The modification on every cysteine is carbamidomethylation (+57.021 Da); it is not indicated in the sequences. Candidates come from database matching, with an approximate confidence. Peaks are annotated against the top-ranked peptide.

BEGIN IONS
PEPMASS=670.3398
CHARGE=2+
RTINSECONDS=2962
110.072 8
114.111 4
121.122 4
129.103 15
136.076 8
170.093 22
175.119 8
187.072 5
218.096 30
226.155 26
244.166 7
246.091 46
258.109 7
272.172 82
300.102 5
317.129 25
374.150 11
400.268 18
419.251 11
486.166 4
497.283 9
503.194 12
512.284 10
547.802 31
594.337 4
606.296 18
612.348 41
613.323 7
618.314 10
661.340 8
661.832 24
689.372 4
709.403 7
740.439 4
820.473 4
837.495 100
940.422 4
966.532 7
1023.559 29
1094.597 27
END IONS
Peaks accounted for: [(129.10, "y1-H2O"), (187.07, "int GE"), (218.10, "a2"), (226.16, "y2-H2O"), (244.17, "y2"), (246.09, "b2"), (258.11, "int AGE"), (300.10, "b3-NH3"), (317.13, "b3"), (374.15, "b4"), (400.27, "y3"), (419.25, "y7²⁺"), (486.17, "b5-NH3"), (497.28, "y4-H2O"), (503.19, "b5"), (512.28, "y9²⁺"), (547.80, "y10²⁺"), (594.34, "y5-H2O"), (612.35, "y5"), (613.32, "y11²⁺"), (661.34, "precursor-H2O²⁺"), (661.83, "precursor-NH3²⁺"), (740.44, "y6"), (820.47, "y7-NH3"), (837.50, "y7"), (940.42, "b9"), (966.53, "y8"), (1023.56, "y9"), (1094.60, "y10")]
Proposed peptide: NMAGEPKPDRPK
Probability correct: 90%
Precursor error: -4.8 ppm
Share of listed intensity explained: 75%
Organism: Homo sapiens
Precursor neutral mass: 1338.665 Da
Stretches of unproven order: P8-D9, P11-K12

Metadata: The sample analysed here came from Homo sapiens. Fragmented by HCD.